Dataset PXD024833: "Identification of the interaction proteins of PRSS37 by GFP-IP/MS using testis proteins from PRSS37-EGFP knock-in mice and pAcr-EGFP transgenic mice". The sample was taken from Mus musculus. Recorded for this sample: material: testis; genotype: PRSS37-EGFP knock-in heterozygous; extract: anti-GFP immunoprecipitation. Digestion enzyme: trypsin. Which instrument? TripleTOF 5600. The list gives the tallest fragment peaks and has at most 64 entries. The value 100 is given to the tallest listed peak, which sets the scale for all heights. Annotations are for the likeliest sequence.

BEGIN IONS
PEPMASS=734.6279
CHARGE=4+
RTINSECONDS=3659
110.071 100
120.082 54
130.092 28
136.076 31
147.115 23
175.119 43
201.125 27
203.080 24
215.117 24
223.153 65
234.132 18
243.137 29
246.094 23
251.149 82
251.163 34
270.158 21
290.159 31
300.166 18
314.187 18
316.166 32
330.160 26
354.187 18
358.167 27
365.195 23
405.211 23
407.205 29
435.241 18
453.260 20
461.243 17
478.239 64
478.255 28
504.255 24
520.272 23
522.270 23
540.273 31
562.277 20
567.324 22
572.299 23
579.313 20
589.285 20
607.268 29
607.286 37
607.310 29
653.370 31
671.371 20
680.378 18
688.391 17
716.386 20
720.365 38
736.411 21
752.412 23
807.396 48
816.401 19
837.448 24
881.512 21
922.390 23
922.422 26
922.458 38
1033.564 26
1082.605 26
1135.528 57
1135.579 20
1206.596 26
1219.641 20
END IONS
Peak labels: 175.12 [y1], 407.21 [y3], 478.24 [y4], 607.29 [y5], 720.37 [y6], 807.40 [y7], 922.42 [y8], 1135.53 [y11], 1206.60 [y12], 251.15 [b2], 540.27 [b5], 653.37 [b6], 1082.61 [b10], 1219.64 [b11], 589.29 [y5-H2O], 435.24 [b4-H2O], 522.27 [b5-H2O], 736.41 [b7-H2O], 837.45 [b8-H2O], 223.15 [a2], 110.07 [immonium H]
Call: HLTTSITTLNHLHM(+15.99)LAGGVDSLEAMTR (confident, 99%)
Modified residues: oxidation on M14
Calculated mass: 2934.4692 Da
Explained intensity: 44%
Bond coverage: 14 of 26
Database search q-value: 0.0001
Protein: Vacuolar protein sorting-associated protein 53 homolog (Vps53, Q8CCB4)
Protein positions: 141-167
Taxon: Mus musculus
Residues whose order the peaks leave open: H1-L2, T3-S5, T7-N10, L12-L15, G17-V19, M25-T26